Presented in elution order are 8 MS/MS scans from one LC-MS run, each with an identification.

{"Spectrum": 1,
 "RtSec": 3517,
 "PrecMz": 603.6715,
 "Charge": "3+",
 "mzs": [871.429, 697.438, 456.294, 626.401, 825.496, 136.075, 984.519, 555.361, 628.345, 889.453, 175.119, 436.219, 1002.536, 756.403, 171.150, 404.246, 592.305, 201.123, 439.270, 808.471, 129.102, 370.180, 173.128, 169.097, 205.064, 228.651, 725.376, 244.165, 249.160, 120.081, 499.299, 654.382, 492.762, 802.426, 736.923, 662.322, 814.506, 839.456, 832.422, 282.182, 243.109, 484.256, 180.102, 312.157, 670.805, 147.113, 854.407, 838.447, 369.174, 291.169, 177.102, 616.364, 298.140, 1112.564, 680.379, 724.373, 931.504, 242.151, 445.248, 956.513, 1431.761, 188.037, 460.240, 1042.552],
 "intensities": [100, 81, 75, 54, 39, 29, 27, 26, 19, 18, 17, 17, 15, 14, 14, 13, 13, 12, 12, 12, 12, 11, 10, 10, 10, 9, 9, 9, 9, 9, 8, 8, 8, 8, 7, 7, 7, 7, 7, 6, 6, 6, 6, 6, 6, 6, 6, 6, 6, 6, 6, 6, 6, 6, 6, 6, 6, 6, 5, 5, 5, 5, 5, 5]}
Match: LRQTEQDLQAAVPALR, 0.99
Modified residues: none
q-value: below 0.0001
What each peak is: 871.43 is b7+ | 697.44 is y7+ | 456.29 is y4+ | 626.40 is y6+ | 825.50 is y8+ | 984.52 is b8+ | 555.36 is y5+ | 628.35 is b5+ | 175.12 is y1+ | 436.22 is b7++ | 756.40 is b6+ | 592.31 is b10++ | 439.27 is y4-NH3+ | 808.47 is y8-NH3+ | 169.10 is int PA | 228.65 is y4++ | 499.30 is b4+ | 492.76 is b8++ | 839.46 is y15-H2O++ | 282.18 is int PAL | 854.41 is b7-NH3+ | 1112.56 is b9+ | 242.15 is int LQ | 956.51 is a8+

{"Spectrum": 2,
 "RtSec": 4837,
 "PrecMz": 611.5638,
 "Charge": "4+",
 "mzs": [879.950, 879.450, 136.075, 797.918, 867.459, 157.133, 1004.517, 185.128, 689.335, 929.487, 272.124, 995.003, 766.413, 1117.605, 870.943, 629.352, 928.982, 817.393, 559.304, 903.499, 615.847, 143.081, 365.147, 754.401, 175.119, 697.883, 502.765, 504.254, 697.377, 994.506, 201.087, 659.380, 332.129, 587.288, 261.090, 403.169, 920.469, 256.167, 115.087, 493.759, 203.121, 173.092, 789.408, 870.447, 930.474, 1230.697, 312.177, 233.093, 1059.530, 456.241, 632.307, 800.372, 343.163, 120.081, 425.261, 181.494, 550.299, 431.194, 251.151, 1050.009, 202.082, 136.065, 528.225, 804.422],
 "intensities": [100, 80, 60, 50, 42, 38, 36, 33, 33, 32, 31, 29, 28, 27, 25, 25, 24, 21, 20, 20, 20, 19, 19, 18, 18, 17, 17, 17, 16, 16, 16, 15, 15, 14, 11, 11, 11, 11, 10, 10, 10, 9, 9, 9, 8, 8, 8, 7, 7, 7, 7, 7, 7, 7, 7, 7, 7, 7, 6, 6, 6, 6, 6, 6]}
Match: LAAAEMVYSNYILHTHGFLHR, 0.99
Modified residues: none
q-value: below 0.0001
What each peak is: 879.95 is y14++ isotope | 879.45 is y14++ | 136.08 is Y immonium | 797.92 is y13++ | 867.46 is y7+ | 157.13 is a2+ | 1004.52 is y8+ | 185.13 is b2+ | 929.49 is y15++ isotope | 272.12 is int AAE | 995.00 is y16++ isotope | 766.41 is y6+ | 1117.61 is y9+ | 870.94 is y14-NH3++ | 629.35 is y5+ | 928.98 is y15++ | 559.30 is y9++ | 615.85 is y10++ | 143.08 is int AA | 365.15 is int YSN | 754.40 is y12++ | 175.12 is y1+ | 697.88 is y11++ isotope | 502.77 is y8++ | 697.38 is y11++ | 994.51 is y16++ | 201.09 is int AE | 332.13 is int AEM | 587.29 is b6+ | 261.09 is int EM | 920.47 is y15-NH3++ | 256.17 is b3+ | 115.09 is int AA-CO | 493.76 is y8-H2O++ | 173.09 is int AE-CO | 789.41 is y13-NH3++ | 870.45 is y14-H2O++ | 1230.70 is y10+ | 312.18 is y2+ | 233.09 is int EM-CO | 456.24 is b5+ | 343.16 is int AAAE | 120.08 is F immonium | 425.26 is y3+ | 550.30 is y9-H2O++ | 431.19 is int AEMV | 251.15 is int LH | 1050.01 is y17-H2O++ | 202.08 is int SN
Likely also present: VPTVVYPFLQGQGQGSR, 3+, precursor 611.66. Ions: 504.25 is y5+ | 632.31 is y6+ | 659.38 is b6+ | 689.34 is y7+ | 817.39 is y8+ | 903.50 is b8+ | 930.47 is y9+

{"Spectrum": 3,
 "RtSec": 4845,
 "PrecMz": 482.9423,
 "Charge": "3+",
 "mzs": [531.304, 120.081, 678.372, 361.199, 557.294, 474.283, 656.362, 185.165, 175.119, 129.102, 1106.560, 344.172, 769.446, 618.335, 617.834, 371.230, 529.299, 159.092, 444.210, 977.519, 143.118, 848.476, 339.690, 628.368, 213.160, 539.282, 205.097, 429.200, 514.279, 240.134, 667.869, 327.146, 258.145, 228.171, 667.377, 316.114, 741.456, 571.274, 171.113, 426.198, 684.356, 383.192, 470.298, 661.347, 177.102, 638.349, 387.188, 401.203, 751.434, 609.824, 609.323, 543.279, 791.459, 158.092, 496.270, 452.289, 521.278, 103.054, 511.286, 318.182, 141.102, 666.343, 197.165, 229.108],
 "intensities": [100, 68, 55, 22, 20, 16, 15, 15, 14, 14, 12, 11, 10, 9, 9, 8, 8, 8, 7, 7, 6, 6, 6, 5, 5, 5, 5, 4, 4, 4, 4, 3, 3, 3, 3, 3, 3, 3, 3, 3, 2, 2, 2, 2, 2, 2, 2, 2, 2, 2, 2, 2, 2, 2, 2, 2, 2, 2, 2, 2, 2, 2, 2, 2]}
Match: IVKEEGLFGLWR, 0.99
Modified residues: none
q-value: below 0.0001
What each peak is: 531.30 is y4+ | 120.08 is F immonium | 678.37 is y5+ | 361.20 is y2+ | 474.28 is y3+ | 656.36 is b6+ | 185.17 is a2+ | 175.12 is y1+ | 1106.56 is y9+ | 344.17 is y2-NH3+ | 769.45 is b7+ | 618.34 is y10++ isotope | 617.83 is y10++ | 159.09 is W immonium | 444.21 is int KEEG | 977.52 is y8+ | 143.12 is int GL-CO | 848.48 is y7+ | 339.69 is y5++ | 628.37 is a6+ | 213.16 is b2+ | 205.10 is int FG | 429.20 is int EEGL | 514.28 is y4-NH3+ | 240.13 is int KE-H2O | 258.15 is int KE | 228.17 is int VK | 316.11 is int EEG | 741.46 is a7+ | 171.11 is int GL | 470.30 is b4+ | 661.35 is y5-NH3+ | 177.10 is int FG-CO | 638.35 is b6-H2O+ | 387.19 is int KEE | 751.43 is b7-H2O+ | 609.82 is y10-NH3++ isotope | 609.32 is y10-NH3++ | 791.46 is y6+ | 158.09 is y1-NH3+ | 452.29 is b4-H2O+ | 318.18 is int GLF

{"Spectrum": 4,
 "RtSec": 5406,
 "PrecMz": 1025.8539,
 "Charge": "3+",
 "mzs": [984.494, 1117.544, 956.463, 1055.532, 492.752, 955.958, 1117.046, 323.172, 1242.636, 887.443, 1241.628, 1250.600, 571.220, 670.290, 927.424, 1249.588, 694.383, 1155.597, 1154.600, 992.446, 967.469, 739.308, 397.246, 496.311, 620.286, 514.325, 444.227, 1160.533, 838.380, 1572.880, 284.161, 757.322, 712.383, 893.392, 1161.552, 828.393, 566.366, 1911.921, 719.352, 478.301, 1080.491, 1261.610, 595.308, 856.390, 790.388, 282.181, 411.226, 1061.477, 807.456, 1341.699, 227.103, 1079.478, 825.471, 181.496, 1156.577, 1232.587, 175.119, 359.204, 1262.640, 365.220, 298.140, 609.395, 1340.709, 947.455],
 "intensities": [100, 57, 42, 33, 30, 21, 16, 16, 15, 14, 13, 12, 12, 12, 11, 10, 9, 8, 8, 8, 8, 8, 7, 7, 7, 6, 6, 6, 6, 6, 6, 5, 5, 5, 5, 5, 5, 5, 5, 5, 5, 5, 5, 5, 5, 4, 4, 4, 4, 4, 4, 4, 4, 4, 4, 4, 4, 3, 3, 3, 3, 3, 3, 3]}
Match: VISLTLSEPPQPPTC[Carbamidomethyl]DVSVAPPAVC[Carbamidomethyl]TPSR, 0.99
Modified residues: carbamidomethylation on C15 and carbamidomethylation on C25
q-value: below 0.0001
What each peak is: 984.49 is y9+ | 956.46 is y18++ isotope | 1055.53 is y10+ | 492.75 is y9++ | 955.96 is y18++ | 1117.05 is y21++ | 323.17 is int PPQ | 1242.64 is y12+ isotope | 887.44 is y8+ | 1241.63 is y12+ | 571.22 is int PPTC[Carbamidomethyl]D | 670.29 is int PPTC[Carbamidomethyl]DV | 1155.60 is y11+ isotope | 1154.60 is y11+ | 967.47 is y9-NH3+ | 496.31 is b5-H2O+ | 620.29 is y5+ | 514.33 is b5+ | 444.23 is y8++ | 719.35 is y6+ | 790.39 is y7+ | 282.18 is b3-H2O+ | 227.10 is int EP | 825.47 is b8-H2O+ | 175.12 is y1+ | 359.20 is y3+ | 365.22 is int VAPP | 609.40 is b6-H2O+ | 1340.71 is y13+ | 947.46 is y18-NH3++

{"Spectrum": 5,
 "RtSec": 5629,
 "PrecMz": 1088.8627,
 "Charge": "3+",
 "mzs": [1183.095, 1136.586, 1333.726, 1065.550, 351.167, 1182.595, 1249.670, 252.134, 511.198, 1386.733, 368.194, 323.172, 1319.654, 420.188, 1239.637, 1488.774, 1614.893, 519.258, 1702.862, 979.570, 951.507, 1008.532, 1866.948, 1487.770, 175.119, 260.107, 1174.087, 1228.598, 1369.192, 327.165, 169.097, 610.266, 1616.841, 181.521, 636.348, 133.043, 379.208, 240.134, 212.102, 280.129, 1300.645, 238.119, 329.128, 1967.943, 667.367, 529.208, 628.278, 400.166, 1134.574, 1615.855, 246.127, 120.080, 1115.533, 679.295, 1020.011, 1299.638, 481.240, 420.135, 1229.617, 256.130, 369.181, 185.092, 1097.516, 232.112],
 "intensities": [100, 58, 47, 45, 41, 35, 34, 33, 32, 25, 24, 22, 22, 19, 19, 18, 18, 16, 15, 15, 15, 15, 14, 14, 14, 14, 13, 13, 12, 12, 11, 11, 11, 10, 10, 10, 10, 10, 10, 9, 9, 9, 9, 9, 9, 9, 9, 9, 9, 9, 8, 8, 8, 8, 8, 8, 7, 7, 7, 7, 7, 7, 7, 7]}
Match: EPAAC[Carbamidomethyl]VC[Carbamidomethyl]LPSAAATYSQTHLAGGPFASGLGFR, 0.99
Modified residues: carbamidomethylation on C5 and carbamidomethylation on C7
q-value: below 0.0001
What each peak is: 1136.59 is y12+ | 1065.55 is y11+ | 351.17 is b4-H2O+ | 1182.60 is y24++ | 1249.67 is y13+ | 511.20 is b5-H2O+ | 1386.73 is y14+ | 1488.77 is y15+ isotope | 1702.86 is y17+ | 951.51 is y9+ | 1008.53 is y10+ | 1487.77 is y15+ | 175.12 is y1+ | 260.11 is int C[Carbamidomethyl]V | 1174.09 is y24-NH3++ | 327.17 is int PSAA | 169.10 is int PA | 610.27 is b6-H2O+ | 636.35 is y6+ | 133.04 is C(cam) immonium | 379.21 is y3+ | 240.13 is int PAA | 212.10 is int GGP | 280.13 is b3-H2O+ | 238.12 is int PSA-H2O | 529.21 is b5+ | 628.28 is b6+ | 400.17 is int PAAC[Carbamidomethyl] | 1615.86 is y16+ | 120.08 is F immonium | 420.14 is int C[Carbamidomethyl]VC[Carbamidomethyl] | 256.13 is int PSA | 369.18 is b4+ | 185.09 is int PS | 232.11 is int C[Carbamidomethyl]V-CO

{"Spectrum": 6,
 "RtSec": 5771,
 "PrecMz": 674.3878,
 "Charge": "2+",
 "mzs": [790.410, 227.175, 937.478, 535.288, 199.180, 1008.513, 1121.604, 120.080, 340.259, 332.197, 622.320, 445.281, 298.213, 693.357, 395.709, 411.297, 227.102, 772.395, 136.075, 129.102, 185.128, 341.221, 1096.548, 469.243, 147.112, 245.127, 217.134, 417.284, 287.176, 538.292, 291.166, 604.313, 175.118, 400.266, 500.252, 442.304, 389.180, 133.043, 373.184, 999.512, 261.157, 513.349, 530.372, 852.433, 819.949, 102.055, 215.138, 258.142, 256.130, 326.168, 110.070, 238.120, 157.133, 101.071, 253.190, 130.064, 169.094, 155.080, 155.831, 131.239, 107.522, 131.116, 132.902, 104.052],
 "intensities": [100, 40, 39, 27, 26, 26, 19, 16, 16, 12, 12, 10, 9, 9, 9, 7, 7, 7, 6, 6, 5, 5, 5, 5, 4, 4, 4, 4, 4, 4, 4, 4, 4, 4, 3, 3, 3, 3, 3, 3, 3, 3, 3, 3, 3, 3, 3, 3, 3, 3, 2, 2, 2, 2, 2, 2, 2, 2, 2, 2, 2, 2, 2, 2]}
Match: LLLAFPASPFSGK, 0.99
Modified residues: none
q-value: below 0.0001
What each peak is: 790.41 is y8+ | 227.18 is b2+ | 937.48 is y9+ | 535.29 is y5+ | 199.18 is a2+ | 1008.51 is y10+ | 1121.60 is y11+ | 120.08 is F immonium | 340.26 is b3+ | 332.20 is int LAF | 622.32 is y6+ | 445.28 is int LLAF | 298.21 is int LLA | 693.36 is y7+ | 395.71 is y8++ | 411.30 is b4+ | 772.40 is y8-H2O+ | 129.10 is y1-H2O+ | 185.13 is int LA | 469.24 is y9++ | 147.11 is y1+ | 245.13 is int FP | 217.13 is int FP-CO | 291.17 is y3+ | 604.31 is y6-H2O+ | 500.25 is int PASPF | 389.18 is int PFSG | 256.13 is int PAS | 238.12 is int PAS-H2O | 157.13 is int LA-CO

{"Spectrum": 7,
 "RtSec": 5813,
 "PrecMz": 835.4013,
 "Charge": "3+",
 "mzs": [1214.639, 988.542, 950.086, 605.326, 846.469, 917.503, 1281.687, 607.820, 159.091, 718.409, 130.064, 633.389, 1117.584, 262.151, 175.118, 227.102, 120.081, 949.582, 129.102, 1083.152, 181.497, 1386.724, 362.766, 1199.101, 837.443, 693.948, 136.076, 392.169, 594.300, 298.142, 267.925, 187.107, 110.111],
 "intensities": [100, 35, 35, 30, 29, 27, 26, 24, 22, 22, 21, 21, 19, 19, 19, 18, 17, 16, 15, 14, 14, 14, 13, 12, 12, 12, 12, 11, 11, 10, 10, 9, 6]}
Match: EASTGNWSVWTAPEAAQLTIESR, 0.90
Modified residues: none
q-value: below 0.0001
What each peak is: 1214.64 is y11+ | 988.54 is y9+ | 605.33 is y5+ | 846.47 is y7+ | 917.50 is y8+ | 607.82 is y11++ | 159.09 is W immonium | 718.41 is y6+ | 1117.58 is y10+ | 262.15 is y2+ | 175.12 is y1+ | 227.10 is int PE | 1386.72 is y13+ | 298.14 is int APE | 187.11 is int SV

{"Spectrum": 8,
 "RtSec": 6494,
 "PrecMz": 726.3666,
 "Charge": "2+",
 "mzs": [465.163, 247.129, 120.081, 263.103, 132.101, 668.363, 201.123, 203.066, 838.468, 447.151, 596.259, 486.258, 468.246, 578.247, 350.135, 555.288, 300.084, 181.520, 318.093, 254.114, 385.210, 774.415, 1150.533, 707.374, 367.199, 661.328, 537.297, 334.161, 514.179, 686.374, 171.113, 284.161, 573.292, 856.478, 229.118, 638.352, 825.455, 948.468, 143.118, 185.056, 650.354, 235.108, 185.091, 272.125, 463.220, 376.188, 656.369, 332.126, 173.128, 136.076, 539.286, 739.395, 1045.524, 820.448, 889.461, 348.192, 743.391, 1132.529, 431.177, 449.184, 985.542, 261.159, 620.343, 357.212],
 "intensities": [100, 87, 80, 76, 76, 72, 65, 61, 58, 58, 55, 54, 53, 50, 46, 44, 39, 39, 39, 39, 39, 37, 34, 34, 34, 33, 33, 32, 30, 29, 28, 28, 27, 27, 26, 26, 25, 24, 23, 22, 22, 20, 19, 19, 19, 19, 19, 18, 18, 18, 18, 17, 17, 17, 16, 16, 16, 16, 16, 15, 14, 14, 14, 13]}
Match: VAPSSLTSIFDSDI, 0.99
Modified residues: none
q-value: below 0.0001
What each peak is: 465.16 is int FDSD | 247.13 is y2+ | 120.08 is F immonium | 132.10 is y1+ | 838.47 is b9-H2O+ | 596.26 is y5+ | 486.26 is int PSSLT | 578.25 is y5-H2O+ | 350.14 is int FDS | 300.08 is int DSD-H2O | 318.09 is int DSD | 254.11 is int PSS-H2O | 385.21 is int PSSL | 537.30 is b6-H2O+ | 334.16 is y3+ | 171.11 is b2+ | 573.29 is int PSSLTS | 856.48 is b9+ | 229.12 is y2-H2O+ | 638.35 is b7-H2O+ | 143.12 is a2+ | 272.13 is int PSS | 463.22 is int SIFD | 376.19 is int IFD | 656.37 is b7+ | 332.13 is int FDS-H2O | 348.19 is int SIF | 743.39 is b8+ | 431.18 is y4-H2O+ | 449.18 is y4+ | 985.54 is b10-H2O+

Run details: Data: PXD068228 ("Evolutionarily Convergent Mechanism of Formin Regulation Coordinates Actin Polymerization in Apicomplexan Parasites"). The sample comes from Toxoplasma gondii ME49. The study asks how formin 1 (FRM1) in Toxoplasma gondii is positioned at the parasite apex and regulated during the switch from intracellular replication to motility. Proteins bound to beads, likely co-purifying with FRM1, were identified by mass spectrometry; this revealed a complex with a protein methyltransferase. Experimental condition: strain: ME49; extract: in-gel tryptic digest. The proteins had been digested by trypsin. Instrument | Orbitrap Eclipse.